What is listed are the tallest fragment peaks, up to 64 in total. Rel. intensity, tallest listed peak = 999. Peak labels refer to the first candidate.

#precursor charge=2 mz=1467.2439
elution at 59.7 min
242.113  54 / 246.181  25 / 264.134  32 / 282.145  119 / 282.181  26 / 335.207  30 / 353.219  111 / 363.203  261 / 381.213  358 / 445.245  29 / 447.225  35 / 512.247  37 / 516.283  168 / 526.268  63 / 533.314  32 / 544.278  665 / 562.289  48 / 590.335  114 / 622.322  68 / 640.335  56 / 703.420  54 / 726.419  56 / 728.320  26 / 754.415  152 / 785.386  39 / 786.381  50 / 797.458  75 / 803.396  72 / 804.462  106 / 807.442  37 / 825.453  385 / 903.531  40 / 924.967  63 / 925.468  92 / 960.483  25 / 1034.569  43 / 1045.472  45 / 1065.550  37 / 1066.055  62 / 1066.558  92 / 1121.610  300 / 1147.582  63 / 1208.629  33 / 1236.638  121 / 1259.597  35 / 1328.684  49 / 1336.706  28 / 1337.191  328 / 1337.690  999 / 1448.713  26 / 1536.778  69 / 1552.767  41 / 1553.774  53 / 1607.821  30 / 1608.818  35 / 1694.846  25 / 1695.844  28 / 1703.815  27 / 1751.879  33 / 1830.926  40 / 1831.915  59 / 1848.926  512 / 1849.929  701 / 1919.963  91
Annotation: 246.18 y2 +VK, 1608.82 y15, 1695.84 y16 +S, 1849.93 y18 +PG, 925.47 y18(2+), 1066.06 y21(2+) +PLA, 1147.58 y22(2+) +Y, 1337.69 y26(2+), 640.34 b6, 803.40 b7 +Y, 1831.92 y18-H2O, 1328.68 y26-H2O(2+), 242.11 b2-H2O, 622.32 b6-H2O, 785.39 b7-H2O, 1066.56 b10-H2O, 264.13 int. PPS-H2O, 282.15 int. PPS, 282.18 int. PLA, 381.21 int. PPSV, 445.25 int. YPLA, 447.23 int. PSVY, 512.25 int. PGSAAQ, 544.28 int. PPSVY
Peptide matches:
1. [+57.0215]-TTPPSVYPLAPGSAAQTNSM[+15.9949]VTLGC[+57.0215]LVK, probability 0.35
2. another sequence or form, probability 0.65

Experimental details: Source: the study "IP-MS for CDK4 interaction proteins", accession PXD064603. The biological source of the sample is Homo sapiens. Sample details: strain: HEK-293T; material: cells; genotype: Flag-CDK4 overexpression; treatment: anti-Flag immunoprecipitation; time: 48 h after transfection; extract: Flag M2-agarose pull-down, SDS-PAGE. Protein digestion was performed with trypsin. Mass spectrometer: Orbitrap Fusion Lumos. Fragmentation method: HCD.